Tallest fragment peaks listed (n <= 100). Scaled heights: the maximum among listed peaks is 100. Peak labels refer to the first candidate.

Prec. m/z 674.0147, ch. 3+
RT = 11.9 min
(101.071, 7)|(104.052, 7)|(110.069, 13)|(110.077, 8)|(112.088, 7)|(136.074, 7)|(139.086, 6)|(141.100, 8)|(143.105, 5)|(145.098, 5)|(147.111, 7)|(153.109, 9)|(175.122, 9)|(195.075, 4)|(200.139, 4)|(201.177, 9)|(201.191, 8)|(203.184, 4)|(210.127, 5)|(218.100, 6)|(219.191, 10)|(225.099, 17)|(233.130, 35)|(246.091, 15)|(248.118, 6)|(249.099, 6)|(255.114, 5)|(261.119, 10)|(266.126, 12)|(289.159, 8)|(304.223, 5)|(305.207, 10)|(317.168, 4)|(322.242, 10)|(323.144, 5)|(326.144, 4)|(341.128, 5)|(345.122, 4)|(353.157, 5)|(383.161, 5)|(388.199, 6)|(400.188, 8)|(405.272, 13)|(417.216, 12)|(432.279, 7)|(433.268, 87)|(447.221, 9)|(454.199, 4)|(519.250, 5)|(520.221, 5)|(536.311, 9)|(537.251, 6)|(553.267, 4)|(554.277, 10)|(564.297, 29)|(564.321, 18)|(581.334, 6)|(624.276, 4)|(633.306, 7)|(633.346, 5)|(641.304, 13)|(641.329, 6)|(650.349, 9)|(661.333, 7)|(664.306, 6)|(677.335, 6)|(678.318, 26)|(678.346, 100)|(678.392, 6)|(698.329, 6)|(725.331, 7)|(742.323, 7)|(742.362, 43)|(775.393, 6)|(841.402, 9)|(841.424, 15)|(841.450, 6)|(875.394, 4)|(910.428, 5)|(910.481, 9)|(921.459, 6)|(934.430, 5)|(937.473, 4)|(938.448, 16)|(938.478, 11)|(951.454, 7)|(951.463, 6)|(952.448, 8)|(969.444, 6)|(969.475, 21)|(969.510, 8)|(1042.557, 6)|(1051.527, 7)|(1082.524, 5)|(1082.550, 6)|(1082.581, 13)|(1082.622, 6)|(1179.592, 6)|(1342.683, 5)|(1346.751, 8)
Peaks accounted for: 101.071 immonium Q | 104.052 immonium M | 110.069 immonium H | 112.088 immonium R-NH3 | 136.074 immonium Y | 175.122 y1 | 246.091 internal-MN | 289.159 y2 | 326.144 internal-TSH | 353.157 internal-SHQ | 400.188 y3-NH3 | 405.272 a1 | 417.216 y3 | 433.268 b1 | 454.199 internal-TSHQ | 536.311 a2 | 537.251 y4-NH3 | 554.277 y4 | 564.321 b2 | 624.276 y5-NH3 | 641.304 y5 | 650.349 a3 | 661.333 b3-NH3 | 678.346 b3 | 725.331 y6-NH3 | 742.362 y6 | 775.393 b4 | 841.424 y7 | 921.459 b5-NH3 | 938.478 b5 | 951.463 y8-H2O | 952.448 y8-NH3 | 969.475 y8 | 1082.581 y9 | 1179.592 b7 | 1342.683 y11
Ranking:
1) (itraq8)-QMNPYIQVTSHQNR, probability 0.99
Modified residues: an iTRAQ 8-plex tag on the N-terminus
Calculated mass: 2019.0263 Da
Bond coverage: 13 of 13
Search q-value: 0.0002
Observed mass: 2019.022 Da

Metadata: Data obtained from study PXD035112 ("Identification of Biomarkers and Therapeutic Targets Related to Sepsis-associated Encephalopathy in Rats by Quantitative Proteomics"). The analysed material came from Rattus norvegicus. Whole brains (3 pooled per tube) lysed in SDS buffer, reduced, alkylated, trypsin digested, iTRAQ 8-plex labelled, high-pH reversed-phase fractionated into 12 fractions, nano-LC C18 with data-dependent acquisition on a TripleTOF 5600. Sample details: strain: Sprague-Dawley; material: whole brain tissue; time: 24 h after surgery; mixed groups: cecal ligation and puncture sepsis and sham surgery. The proteins had been digested by trypsin. Spectra were acquired on TripleTOF 5600.